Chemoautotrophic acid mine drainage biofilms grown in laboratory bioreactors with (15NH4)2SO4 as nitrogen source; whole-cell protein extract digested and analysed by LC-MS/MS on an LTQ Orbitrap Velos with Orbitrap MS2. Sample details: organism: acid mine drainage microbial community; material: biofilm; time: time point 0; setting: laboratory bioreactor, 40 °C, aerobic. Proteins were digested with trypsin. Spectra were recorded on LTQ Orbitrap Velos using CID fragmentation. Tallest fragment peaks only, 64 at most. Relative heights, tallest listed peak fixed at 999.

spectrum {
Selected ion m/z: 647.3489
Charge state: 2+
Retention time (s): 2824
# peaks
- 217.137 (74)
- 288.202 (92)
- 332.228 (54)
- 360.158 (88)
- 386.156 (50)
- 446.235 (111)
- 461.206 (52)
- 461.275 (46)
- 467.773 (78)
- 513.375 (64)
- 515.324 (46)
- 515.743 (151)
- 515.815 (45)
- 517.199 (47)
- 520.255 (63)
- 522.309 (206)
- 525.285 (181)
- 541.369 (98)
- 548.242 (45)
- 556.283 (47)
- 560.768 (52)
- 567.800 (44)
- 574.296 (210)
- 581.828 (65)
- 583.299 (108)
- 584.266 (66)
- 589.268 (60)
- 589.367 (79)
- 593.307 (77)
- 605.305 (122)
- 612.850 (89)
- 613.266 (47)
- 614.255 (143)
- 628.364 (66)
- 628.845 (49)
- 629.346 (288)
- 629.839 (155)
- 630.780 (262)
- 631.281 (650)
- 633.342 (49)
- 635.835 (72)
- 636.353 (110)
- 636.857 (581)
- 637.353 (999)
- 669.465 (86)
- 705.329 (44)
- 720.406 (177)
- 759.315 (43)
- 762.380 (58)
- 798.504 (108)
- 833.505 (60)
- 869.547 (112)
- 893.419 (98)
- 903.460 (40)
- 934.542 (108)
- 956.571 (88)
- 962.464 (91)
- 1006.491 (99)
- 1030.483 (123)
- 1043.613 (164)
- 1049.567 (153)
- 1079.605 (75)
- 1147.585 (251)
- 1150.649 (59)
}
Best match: MIN[Deamidated]TLMKQ[Deamidated]GKK
ID confidence: firm
Modified residues: deamidation on N3 and deamidation on Q8
Monoisotopic mass: 1292.6832 Da
Precursor mass error: +0.0 ppm
Matched intensity: 22%
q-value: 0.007
Order taken from the database: G9-K10
Marked peaks:
1147.585  b10
574.296  b5
525.285  y9^2+
720.406  y6
1049.567  y9
934.542  y8
962.464  b8
360.158  b3
589.367  y5
467.773  y8^2+
217.137  a2
581.828  y10^2+
332.228  y3
461.206  b4
556.283  b5-H2O
461.275  y4
705.329  b6